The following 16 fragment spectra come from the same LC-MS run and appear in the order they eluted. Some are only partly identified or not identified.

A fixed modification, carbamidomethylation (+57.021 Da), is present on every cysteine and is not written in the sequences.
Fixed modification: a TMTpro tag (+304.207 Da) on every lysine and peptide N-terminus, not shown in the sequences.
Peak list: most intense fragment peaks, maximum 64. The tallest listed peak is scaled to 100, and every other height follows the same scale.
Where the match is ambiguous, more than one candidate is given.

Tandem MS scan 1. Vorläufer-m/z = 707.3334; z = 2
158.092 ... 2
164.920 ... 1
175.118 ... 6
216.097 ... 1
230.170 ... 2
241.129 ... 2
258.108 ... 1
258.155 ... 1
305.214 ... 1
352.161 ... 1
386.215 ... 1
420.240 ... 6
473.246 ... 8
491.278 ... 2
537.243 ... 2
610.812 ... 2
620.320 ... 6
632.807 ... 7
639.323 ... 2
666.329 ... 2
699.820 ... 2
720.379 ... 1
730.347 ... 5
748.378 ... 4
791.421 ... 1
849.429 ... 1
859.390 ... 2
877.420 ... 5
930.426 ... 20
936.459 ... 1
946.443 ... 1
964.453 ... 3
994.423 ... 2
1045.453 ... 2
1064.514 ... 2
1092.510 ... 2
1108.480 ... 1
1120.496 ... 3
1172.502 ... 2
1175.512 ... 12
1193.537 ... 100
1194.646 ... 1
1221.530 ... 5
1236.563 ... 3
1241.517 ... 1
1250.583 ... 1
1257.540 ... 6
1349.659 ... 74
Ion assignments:
y1	175.118
y4	537.243
y8	994.423
b1	420.240
b2	491.278
b3	620.320
b4	748.378
b5	877.420
b6	964.453
b7	1092.510
y1-17	158.092
y2-64	258.155
y3-64	386.215
y4-64	473.246
y6-64	730.347
y7-64	859.390
y8-64	930.426
b6-18	946.443
b8-18	1221.530
a4	720.379
a5	849.429
a6	936.459
a7	1064.514
tag ion	305.214
Proposed peptide: DAEQESQM[Oxidation]R
How sure: probable
Could also be: none found
Calculated mass: 1412.6526 Da
Species: Mus musculus

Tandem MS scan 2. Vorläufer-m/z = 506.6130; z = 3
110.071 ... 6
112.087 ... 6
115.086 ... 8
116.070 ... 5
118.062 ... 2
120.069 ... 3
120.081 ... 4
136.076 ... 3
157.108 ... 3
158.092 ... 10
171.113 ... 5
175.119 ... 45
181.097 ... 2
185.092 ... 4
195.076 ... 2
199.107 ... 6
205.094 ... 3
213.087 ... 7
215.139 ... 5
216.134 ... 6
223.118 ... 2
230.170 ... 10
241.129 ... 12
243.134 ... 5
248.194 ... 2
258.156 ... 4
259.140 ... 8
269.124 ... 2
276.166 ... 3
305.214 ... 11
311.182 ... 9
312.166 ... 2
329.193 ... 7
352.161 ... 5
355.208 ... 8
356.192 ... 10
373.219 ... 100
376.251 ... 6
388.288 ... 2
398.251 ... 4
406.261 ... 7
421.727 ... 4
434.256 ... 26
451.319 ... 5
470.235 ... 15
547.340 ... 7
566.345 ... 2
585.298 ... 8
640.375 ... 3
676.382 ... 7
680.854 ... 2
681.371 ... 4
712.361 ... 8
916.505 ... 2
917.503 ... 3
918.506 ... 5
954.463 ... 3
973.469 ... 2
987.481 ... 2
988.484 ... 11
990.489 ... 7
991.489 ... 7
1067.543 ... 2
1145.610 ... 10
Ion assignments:
y1	175.119
y2	276.166
y3	373.219
y5	585.298
y7^2	421.727
b1	434.256
b2	547.340
b3	676.382
b7	1145.610
y1-18	157.108
y1-17	158.092
y2-18	258.156
y2-17	259.140
y3-18	355.208
y3-17	356.192
y4-18	470.235
y8-17	954.463
y9-17	1067.543
b5-17	916.505
a1	406.261
int PT-28	171.113
int PT-18	181.097
int PD-28	185.092
int PT	199.107
int PD	213.087
int LE-28	215.139
int LE	243.134
immonium R-17	112.087
tag ion	305.214
Proposed peptide: ELETRPDPTR
How sure: secure
Could also be: none found
Calculated mass: 1516.8170 Da
Species: Mus musculus

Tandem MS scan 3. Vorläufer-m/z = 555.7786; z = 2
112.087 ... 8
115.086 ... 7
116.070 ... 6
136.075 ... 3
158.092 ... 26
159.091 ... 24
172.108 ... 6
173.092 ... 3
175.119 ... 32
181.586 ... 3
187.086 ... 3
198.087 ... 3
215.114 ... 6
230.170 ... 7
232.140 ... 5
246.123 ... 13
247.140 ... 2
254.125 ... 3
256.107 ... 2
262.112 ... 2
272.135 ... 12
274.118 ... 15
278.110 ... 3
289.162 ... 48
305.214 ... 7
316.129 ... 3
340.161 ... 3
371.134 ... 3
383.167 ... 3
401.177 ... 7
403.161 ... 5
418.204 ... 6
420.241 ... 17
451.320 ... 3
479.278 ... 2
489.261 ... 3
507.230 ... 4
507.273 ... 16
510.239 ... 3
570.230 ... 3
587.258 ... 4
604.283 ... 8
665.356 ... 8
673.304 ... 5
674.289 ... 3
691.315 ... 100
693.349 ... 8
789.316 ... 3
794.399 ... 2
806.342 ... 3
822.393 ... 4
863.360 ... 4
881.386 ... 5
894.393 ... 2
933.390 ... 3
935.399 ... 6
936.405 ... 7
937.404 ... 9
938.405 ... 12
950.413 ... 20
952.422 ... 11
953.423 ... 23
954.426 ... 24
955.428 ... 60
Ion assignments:
y1	175.119
y2	232.140
y3	289.162
y4	418.204
y5	604.283
y6	691.315
b1	420.241
b2	507.273
b3	693.349
b4	822.393
y1-17	158.092
y2-17	215.114
y3-17	272.135
y4-17	401.177
y5-17	587.258
y6-18	673.304
y6-17	674.289
b2-18	489.261
a2	479.278
a3	665.356
a4	794.399
int SW-28	246.123
int SW-18	256.107
int SW	274.118
int WE	316.129
int SWE	403.161
immonium R-17	112.087
immonium W	159.091
tag ion	305.214
Proposed peptide: DSWEGGR
How sure: secure
Could also be: none found
Calculated mass: 1109.5426 Da
Species: Mus musculus

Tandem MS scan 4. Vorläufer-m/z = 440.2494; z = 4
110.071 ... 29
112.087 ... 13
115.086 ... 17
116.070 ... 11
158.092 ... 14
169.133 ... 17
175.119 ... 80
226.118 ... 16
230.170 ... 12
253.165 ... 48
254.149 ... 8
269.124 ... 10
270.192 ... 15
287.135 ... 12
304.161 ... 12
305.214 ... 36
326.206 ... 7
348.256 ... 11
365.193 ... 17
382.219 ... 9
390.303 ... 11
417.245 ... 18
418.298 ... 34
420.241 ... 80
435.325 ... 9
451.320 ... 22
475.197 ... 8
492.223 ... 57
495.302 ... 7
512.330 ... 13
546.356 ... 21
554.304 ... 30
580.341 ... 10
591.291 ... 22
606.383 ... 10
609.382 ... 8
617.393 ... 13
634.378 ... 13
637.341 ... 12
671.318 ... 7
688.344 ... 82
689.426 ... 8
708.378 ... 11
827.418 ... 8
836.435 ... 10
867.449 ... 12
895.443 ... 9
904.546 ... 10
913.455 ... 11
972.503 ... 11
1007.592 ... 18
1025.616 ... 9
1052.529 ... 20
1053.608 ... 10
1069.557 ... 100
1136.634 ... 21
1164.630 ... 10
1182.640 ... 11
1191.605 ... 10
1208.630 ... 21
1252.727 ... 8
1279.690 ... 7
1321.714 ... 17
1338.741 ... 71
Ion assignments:
y1	175.119
y2	304.161
y4	492.223
y5	591.291
y6	688.344
y8	972.503
y9	1069.557
y11	1338.741
b1	420.241
b3	689.426
y1-17	158.092
y2-17	287.135
y4-17	475.197
y6-17	671.318
y7-17	827.418
y9-17	1052.529
y10-17	1208.630
y11-17	1321.714
b6-17	1053.608
int PQ	226.118
int PVG	254.149
int LR	270.192
int RPQ	382.219
int LRPQ	495.302
immonium R-17	112.087
tag ion	305.214
Proposed peptide: DLRPQRPVGMER
How sure: secure
Could also be: none found
Calculated mass: 1756.9691 Da
Species: Mus musculus

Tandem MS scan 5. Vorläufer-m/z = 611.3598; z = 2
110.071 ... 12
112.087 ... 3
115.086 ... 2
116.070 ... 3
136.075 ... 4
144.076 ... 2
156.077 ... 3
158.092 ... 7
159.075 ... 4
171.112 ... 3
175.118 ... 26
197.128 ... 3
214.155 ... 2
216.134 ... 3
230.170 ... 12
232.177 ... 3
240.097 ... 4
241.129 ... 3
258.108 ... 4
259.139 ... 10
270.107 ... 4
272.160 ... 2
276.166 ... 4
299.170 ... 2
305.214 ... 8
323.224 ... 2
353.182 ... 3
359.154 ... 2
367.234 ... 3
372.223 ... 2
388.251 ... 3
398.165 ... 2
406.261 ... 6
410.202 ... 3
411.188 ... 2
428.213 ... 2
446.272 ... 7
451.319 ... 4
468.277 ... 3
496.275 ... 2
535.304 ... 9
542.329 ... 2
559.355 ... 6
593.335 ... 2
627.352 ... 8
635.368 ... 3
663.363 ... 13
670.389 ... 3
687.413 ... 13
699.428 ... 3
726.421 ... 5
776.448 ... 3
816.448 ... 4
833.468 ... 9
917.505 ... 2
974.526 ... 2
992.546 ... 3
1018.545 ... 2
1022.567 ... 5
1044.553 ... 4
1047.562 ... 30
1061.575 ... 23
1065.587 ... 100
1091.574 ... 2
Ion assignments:
y1	175.118
y2	276.166
y4	446.272
y5	559.355
y6	687.413
y7	816.448
b1	406.261
b2	535.304
b3	663.363
b4	776.448
b5	833.468
y1-17	158.092
y2-17	259.139
y3-17	372.223
y5-17	542.329
y6-17	670.389
a3	635.368
int GLT	272.160
int QLG	299.170
int EQLG	428.213
immonium R-17	112.087
tag ion	305.214
Proposed peptide: TEQLGLTR
How sure: secure
Could also be: none found
Calculated mass: 1220.7049 Da
Species: Mus musculus

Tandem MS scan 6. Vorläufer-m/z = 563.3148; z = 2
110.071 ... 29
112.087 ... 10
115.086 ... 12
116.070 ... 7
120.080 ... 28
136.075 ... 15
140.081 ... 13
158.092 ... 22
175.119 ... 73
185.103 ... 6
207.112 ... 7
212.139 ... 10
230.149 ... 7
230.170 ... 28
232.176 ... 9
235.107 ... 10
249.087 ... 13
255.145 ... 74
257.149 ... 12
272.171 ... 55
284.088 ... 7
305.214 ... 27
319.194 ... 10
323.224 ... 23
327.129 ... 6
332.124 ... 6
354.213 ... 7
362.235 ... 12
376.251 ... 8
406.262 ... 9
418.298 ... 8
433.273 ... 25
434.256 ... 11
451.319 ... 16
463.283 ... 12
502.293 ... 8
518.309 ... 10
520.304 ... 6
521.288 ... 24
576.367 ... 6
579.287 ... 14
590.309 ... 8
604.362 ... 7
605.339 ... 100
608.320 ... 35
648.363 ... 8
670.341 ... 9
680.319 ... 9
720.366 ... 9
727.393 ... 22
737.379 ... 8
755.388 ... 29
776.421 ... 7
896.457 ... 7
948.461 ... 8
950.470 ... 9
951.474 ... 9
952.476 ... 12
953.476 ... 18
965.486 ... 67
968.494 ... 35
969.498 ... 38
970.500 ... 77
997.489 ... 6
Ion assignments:
y1	175.119
y2	272.171
y4	518.309
y5	605.339
y6	720.366
b1	406.262
b2	521.288
b3	608.320
b4	755.388
y1-17	158.092
y2-17	255.145
y3-17	354.213
b3-18	590.309
b4-18	737.379
a4	727.393
immonium R-17	112.087
immonium F	120.080
tag ion	305.214
Proposed peptide: TDSFVPR
How sure: secure
Could also be: none found
Calculated mass: 1124.6151 Da
Species: Mus musculus

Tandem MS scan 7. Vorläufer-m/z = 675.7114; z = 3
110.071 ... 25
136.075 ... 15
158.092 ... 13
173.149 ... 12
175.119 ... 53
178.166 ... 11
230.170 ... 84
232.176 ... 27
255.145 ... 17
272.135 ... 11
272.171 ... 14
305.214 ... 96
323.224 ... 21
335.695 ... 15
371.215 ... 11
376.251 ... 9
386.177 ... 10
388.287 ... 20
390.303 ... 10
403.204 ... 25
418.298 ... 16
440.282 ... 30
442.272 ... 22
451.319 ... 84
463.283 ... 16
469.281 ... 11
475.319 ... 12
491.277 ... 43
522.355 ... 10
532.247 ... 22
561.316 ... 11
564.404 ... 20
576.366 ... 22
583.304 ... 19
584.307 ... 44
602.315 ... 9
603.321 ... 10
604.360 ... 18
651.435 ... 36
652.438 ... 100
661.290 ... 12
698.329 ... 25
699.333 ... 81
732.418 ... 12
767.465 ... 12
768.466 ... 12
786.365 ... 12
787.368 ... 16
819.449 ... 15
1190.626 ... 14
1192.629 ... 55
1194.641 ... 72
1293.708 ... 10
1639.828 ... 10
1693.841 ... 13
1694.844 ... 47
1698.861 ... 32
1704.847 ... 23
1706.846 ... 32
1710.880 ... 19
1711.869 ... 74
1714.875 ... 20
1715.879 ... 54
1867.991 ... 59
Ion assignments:
y1	175.119
y3	403.204
y4	532.247
y5	661.290
y8	1293.708
b2	491.277
b3	604.360
b4	732.418
b5	819.449
y1-17	158.092
y2-17	272.135
y3-17	386.177
a2	463.283
a3	576.366
tag ion	305.214
Proposed peptide: GEIQSLKEENNR
How sure: secure
Could also be: none found
Calculated mass: 2024.1148 Da
Species: Mus musculus

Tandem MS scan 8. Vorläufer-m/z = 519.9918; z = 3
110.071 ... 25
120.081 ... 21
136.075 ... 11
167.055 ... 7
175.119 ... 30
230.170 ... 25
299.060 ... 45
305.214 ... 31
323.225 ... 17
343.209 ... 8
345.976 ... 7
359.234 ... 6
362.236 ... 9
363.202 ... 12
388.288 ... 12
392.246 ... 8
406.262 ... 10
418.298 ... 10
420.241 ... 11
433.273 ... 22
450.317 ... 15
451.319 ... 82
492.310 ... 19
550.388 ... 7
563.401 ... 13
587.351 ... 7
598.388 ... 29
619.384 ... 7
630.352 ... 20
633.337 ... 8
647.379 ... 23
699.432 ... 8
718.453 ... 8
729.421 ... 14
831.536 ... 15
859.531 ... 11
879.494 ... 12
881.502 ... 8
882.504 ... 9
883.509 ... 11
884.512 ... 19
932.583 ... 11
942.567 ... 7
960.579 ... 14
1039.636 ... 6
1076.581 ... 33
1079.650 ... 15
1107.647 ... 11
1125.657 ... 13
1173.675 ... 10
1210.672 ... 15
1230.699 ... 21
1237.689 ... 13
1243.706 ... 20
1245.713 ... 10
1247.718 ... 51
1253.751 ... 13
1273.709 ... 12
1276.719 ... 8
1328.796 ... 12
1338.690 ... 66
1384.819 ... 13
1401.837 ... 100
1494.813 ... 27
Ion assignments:
y1	451.319
y2	598.388
y3	699.432
b3	647.379
b5	859.531
b6	960.579
b7	1107.647
y7-18	1079.650
b3-17	630.352
b4-17	729.421
b6-18	942.567
a3	619.384
a5	831.536
a6	932.583
immonium F	120.081
tag ion	305.214
Proposed peptide: RGEVLTFK
How sure: probable
Could also be: none found
Calculated mass: 1556.9536 Da

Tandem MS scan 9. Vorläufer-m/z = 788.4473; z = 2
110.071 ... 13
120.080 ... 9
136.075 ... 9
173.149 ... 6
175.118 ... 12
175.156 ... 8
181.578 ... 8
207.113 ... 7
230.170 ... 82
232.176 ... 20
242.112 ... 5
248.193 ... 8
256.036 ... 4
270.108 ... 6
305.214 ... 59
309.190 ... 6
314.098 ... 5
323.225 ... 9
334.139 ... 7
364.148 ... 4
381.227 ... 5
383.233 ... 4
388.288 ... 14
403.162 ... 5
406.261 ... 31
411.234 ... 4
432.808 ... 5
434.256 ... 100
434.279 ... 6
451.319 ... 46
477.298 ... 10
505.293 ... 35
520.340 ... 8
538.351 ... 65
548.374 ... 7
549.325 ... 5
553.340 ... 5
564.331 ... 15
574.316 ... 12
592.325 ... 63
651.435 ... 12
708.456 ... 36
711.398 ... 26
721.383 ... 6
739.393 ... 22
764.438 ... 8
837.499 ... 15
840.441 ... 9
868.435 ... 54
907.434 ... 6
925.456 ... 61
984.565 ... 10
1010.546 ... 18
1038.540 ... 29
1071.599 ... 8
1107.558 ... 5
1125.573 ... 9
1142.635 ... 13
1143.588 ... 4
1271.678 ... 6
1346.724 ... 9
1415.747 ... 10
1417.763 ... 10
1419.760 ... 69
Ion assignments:
y1	451.319
y2	538.351
y3	651.435
y4	708.456
y5	837.499
y6	984.565
y7	1071.599
y8	1142.635
b1	434.256
b2	505.293
b3	592.325
b4	739.393
b5	868.435
b6	925.456
b7	1038.540
b8	1125.573
y2-18	520.340
b3-18	574.316
b4-18	721.383
b8-18	1107.558
a1	406.261
a2	477.298
a3	564.331
a4	711.398
a5	840.441
a7	1010.546
int FEG	334.139
int SFE	364.148
immonium F	120.080
tag ion	305.214
Proposed peptide: EASFEGISK
How sure: secure
Could also be: none found
Calculated mass: 1574.8801 Da
Species: Mus musculus

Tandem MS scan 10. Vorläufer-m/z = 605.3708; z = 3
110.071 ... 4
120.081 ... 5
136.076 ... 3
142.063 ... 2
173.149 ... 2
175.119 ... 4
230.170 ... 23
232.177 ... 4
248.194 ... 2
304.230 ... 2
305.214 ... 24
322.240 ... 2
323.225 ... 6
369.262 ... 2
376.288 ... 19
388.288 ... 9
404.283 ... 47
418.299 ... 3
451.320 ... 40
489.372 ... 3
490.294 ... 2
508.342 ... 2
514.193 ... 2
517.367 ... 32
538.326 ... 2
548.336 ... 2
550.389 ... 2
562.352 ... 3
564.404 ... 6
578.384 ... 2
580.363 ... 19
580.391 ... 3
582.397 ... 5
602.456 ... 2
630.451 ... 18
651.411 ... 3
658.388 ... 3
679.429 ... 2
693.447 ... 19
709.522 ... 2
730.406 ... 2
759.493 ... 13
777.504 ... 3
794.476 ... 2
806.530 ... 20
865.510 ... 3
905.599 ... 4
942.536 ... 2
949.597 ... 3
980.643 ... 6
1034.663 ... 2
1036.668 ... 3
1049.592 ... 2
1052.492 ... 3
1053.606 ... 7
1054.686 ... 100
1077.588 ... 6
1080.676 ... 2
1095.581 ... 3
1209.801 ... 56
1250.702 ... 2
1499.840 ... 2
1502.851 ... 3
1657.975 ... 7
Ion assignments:
y1	451.320
y2	564.404
y3	679.429
y4	865.510
y6	1077.588
b1^2	369.262
b3	949.597
b5	1250.702
a1	709.522
tag ion	305.214
Proposed peptide: KPDWDLK
How sure: probable
Could also be: none found
Calculated mass: 1813.0920 Da
Species: Mus musculus

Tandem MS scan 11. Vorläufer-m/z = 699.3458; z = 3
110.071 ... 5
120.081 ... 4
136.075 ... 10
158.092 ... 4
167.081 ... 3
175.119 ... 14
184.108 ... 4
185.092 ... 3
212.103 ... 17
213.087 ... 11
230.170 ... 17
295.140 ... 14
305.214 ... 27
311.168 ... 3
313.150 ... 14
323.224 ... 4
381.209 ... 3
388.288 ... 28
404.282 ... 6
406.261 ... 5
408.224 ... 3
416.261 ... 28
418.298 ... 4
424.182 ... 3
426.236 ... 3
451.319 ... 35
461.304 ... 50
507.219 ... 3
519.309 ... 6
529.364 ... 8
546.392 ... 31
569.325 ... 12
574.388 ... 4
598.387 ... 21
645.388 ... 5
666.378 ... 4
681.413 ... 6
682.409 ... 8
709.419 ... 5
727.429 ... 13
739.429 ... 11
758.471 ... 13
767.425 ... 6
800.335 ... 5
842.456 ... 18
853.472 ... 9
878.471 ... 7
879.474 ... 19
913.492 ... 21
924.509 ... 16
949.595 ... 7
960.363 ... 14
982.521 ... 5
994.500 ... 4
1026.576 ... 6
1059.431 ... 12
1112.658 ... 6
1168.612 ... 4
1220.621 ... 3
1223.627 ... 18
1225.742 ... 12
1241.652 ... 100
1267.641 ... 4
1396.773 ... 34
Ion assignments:
y1	175.119
y7	800.335
y8	960.363
y9	1059.431
b1	406.261
b2	569.325
b3	682.409
b4	739.429
b5	853.472
b6	924.509
y1-17	158.092
immonium Y	136.075
tag ion	305.214
Proposed peptide: TYLGNALVCTCYGGSR
How sure: probable
Could also be: none found
Calculated mass: 2095.0151 Da
Species: Mus musculus

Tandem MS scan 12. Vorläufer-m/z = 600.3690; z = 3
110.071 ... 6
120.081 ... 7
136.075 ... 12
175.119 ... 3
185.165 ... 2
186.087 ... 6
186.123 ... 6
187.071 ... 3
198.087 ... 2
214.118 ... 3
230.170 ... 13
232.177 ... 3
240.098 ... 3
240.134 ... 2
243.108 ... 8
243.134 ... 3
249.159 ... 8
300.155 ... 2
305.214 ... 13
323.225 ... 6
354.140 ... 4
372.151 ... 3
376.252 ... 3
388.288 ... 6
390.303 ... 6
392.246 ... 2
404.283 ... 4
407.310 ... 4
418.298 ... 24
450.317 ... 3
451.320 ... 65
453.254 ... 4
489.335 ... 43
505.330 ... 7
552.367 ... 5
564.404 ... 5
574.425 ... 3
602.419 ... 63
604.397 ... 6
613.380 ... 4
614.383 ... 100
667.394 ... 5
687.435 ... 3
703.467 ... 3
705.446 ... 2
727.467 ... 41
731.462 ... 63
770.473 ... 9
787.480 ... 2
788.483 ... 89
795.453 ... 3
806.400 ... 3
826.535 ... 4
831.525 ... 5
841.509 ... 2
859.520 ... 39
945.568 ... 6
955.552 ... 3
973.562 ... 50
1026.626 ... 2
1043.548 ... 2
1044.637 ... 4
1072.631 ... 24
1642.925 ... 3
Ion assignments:
y1	451.320
y2	614.383
y3	727.467
y4	826.535
b1	418.298
b2	489.335
b3	602.419
b4	731.462
b5	788.483
b6	859.520
b7	973.562
b8	1072.631
b5-18	770.473
b6-18	841.509
b7-18	955.552
a1	390.303
a3	574.425
a4	703.467
a6	831.525
a7	945.568
a8	1044.637
int AN	186.087
int NV-28	186.123
int EG	187.071
int NV	214.118
int GAN	243.108
int LE	243.134
int LEG	300.155
int EGAN	372.151
immonium Y	136.075
tag ion	305.214
Proposed peptide: IALEGANVIYK
How sure: secure
Could also be: none found
Calculated mass: 1798.0850 Da
Species: Mus musculus

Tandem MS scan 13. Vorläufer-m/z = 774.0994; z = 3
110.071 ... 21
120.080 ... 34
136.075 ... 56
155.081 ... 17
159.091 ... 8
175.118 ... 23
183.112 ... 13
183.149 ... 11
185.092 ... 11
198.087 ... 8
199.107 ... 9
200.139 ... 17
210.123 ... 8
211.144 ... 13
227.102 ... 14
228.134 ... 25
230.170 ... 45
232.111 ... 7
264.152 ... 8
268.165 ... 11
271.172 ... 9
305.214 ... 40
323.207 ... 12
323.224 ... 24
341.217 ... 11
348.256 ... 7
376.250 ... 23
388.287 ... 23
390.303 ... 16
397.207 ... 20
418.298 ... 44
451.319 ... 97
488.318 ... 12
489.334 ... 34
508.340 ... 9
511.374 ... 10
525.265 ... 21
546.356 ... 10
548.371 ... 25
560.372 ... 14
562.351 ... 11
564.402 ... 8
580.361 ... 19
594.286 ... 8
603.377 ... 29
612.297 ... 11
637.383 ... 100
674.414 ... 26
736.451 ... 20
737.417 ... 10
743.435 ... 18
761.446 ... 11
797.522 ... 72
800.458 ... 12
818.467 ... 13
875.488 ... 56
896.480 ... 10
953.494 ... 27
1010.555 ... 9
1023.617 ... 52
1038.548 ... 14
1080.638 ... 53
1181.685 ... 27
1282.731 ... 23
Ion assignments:
y1	175.118
y4	488.318
y7	797.522
y9	1023.617
y10	1080.638
y11	1181.685
y12	1282.731
b1	376.250
b2	489.334
b3	546.356
b4	603.377
b5	674.414
b6	761.446
b7	818.467
b8	875.488
b9	1038.548
y2-17	271.172
b6-18	743.435
b7-18	800.458
a1	348.256
a9	1010.555
int LGG	228.134
immonium Y	136.075
tag ion	305.214
Proposed peptide: ALGGASGGYTTGPEPLVSLLR
How sure: secure
Could also be: none found
Calculated mass: 2319.2759 Da
Species: Mus musculus

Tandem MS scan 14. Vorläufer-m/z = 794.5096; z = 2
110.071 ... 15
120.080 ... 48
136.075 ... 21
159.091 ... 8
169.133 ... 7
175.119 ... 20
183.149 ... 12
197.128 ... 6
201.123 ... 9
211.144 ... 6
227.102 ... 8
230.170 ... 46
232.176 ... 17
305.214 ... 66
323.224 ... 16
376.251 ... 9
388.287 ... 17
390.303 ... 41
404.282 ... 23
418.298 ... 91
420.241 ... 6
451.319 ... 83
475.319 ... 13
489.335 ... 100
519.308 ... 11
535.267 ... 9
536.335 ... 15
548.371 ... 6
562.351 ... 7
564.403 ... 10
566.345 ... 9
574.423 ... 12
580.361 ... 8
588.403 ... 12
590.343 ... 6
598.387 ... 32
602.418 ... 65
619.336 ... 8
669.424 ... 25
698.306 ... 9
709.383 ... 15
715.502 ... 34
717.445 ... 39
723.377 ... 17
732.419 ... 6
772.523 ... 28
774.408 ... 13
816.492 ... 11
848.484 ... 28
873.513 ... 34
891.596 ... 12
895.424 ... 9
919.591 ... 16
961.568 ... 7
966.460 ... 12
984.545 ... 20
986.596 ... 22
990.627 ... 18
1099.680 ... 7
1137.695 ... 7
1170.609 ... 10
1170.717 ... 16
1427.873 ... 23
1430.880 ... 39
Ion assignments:
y1	451.319
y2	598.387
y3	669.424
y4	816.492
y5	873.513
y6	986.596
y7	1099.680
y8	1170.717
b1	418.298
b2	489.335
b3	602.418
b4	715.502
b5	772.523
b6	919.591
b7	990.627
b8	1137.695
a1	390.303
a3	574.423
a6	891.596
immonium F	120.080
tag ion	305.214
Proposed peptide: IAILGFAFK
How sure: secure
Could also be: none found
Calculated mass: 1587.0045 Da
Species: Mus musculus

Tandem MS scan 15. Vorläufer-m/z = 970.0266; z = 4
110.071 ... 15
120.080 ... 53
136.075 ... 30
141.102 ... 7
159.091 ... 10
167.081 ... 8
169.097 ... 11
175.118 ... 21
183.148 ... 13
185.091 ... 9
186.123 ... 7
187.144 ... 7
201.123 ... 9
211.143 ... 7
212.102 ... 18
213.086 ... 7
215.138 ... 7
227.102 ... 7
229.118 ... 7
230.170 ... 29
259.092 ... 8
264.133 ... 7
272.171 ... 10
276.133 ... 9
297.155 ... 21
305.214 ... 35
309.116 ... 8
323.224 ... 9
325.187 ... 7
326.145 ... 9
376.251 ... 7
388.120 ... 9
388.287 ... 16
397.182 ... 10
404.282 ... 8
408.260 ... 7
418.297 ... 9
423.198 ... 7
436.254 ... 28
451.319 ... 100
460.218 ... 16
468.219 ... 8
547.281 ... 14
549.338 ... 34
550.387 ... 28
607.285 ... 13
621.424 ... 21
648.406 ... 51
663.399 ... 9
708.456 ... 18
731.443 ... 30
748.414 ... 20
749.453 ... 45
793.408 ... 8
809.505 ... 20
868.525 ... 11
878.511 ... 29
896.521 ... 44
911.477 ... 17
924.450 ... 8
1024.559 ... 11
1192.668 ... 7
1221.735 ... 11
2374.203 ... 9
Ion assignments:
y1	451.319
y2	550.387
y3	621.424
y4	708.456
y5	809.505
y9	1221.735
b1	436.254
b2	549.338
b3	648.406
b4	749.453
b5	896.521
b8	1192.668
b4-18	731.443
b5-18	878.511
a1	408.260
a5	868.525
int PA-28	141.102
int PS-18	167.081
int PA	169.097
int PS	185.091
int TI-28	187.144
int VT	201.123
int PN	212.102
int TI	215.138
int FQ	276.133
int PAQ	297.155
int INP	325.187
int PNN	326.145
int PNNA	397.182
int PAQY	460.218
int PNNAA	468.219
int PSFQF	607.285
immonium F	120.080
immonium Y	136.075
tag ion	305.214
Proposed peptide: MLVTFPAQYPNNAAPSFQFINPTTITSAVK
How sure: probable
Could also be: none found
Calculated mass: 3876.0781 Da
Species: Mus musculus

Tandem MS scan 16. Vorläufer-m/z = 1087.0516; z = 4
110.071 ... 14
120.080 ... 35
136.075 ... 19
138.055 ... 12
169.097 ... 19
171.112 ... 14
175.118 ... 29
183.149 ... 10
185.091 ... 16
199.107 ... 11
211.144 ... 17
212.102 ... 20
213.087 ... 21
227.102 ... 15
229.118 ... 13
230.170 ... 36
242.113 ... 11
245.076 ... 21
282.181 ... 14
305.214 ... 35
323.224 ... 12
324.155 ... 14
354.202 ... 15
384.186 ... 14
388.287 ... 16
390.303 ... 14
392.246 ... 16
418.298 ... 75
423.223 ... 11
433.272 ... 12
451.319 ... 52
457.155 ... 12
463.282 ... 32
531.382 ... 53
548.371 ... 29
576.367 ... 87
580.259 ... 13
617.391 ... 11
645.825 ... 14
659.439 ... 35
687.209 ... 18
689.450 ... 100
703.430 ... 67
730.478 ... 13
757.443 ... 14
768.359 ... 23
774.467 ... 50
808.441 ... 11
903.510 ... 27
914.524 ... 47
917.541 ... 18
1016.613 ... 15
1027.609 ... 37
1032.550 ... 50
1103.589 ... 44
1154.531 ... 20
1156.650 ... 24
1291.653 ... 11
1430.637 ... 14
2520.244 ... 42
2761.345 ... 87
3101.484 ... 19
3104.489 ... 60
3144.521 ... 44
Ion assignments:
y1	175.118
y10^2	645.825
b1	418.298
b2	531.382
b3	659.439
b4	774.467
b5	903.510
b6	1032.550
b7	1103.589
b4-17	757.443
a1	390.303
int PGS	242.113
int PTGGA	384.186
immonium F	120.080
tag ion	305.214
Proposed peptide: LIQDEEAVPTGGAPGSPAGLEEIFGSLDSLREEIEQMR
How sure: uncertain
Could also be: none found

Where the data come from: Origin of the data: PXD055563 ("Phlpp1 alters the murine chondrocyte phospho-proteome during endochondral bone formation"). The sample was taken from Mus musculus. Conditions of this sample: material: chondrocytes; extract: total protein (unenriched); fraction: 01. The proteins underwent trypsin digestion. Instrument: Orbitrap Fusion Lumos.